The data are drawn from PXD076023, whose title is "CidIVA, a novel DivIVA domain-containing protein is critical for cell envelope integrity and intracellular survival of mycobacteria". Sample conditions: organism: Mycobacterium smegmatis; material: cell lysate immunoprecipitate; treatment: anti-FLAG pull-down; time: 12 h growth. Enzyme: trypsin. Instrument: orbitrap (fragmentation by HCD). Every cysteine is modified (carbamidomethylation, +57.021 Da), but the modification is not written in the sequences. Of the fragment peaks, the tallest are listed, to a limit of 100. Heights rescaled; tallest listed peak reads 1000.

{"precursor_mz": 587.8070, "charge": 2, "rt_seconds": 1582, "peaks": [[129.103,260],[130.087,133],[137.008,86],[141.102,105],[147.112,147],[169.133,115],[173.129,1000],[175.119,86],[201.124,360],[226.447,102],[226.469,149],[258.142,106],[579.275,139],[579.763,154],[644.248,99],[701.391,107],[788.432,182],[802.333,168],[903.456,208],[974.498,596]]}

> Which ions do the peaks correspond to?
175.119: y1+, 701.391: y6+, 788.432: y7+, 903.456: y8+, 974.498: y9+, 201.124: b2+, 173.129: a2+

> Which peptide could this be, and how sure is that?
TVADSLGDIQR
Reliability: secure, 99%

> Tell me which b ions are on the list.
b2.

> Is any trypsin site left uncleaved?
Zero.

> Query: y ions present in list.
y1, y6, y7, y8 and y9.